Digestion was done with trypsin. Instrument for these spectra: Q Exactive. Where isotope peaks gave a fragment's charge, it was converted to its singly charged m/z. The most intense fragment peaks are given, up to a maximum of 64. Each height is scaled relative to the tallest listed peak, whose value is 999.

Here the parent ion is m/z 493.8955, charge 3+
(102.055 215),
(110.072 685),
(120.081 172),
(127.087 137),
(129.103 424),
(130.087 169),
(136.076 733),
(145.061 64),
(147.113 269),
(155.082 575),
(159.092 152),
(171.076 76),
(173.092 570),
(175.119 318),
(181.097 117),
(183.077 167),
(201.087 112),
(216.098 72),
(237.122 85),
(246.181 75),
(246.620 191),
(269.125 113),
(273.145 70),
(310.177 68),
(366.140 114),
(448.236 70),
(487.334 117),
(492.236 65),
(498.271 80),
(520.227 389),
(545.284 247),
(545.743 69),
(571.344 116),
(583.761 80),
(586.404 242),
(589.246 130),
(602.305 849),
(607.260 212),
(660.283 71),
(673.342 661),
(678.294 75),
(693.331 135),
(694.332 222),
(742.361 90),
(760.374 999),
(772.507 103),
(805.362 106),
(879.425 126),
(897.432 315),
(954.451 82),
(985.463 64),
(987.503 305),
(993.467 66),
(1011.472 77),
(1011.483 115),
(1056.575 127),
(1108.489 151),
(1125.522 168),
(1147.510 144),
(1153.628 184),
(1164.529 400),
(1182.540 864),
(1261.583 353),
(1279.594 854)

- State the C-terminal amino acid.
  Arginine (R).

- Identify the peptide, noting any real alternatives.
  EAPGNGGHSAGPSWR
Assignment confidence: near certain, 99%

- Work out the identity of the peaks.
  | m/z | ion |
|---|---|
| 102.055 | a(1) |
| 110.072 | imm H |
| 127.087 | internal-PG-28 |
| 155.082 | internal-PG |
| 159.092 | imm W |
| 173.092 | a(2) |
| 175.119 | y(1) |
| 183.077 | b(2)-18 |
| 201.087 | b(2) |
| 216.098 | internal-SAG |
| 269.125 | internal-PGN |
| 273.145 | y(4)(2+) |
| 520.227 | internal-PGNGGH |
| 545.284 | y(4) |
| 602.305 | y(5) |
| 673.342 | y(6) |
| 742.361 | y(7)-18 |
| 760.374 | y(7) |
| 879.425 | y(8)-18 |
| 897.432 | y(8) |
| 954.451 | y(9) |
| 993.467 | y(10)-18 |
| 1011.472 | y(10) |
| 1108.489 | y(11)-17 |
| 1125.522 | y(11) |
| 1164.529 | y(12)-18 |
| 1182.540 | y(12) |
| 1261.583 | y(13)-18 |
| 1279.594 | y(13) |

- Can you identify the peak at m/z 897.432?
  m/z 897.432: y(8), the last 8 residues (HSAGPSWR), charge 1+.

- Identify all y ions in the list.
  y1, y4, y5, y6, y7, y8, y9, y10, y11, y12 and y13.

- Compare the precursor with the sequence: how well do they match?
  Calculated m/z: 493.8956; error: -0.3 ppm.

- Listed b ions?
  b2.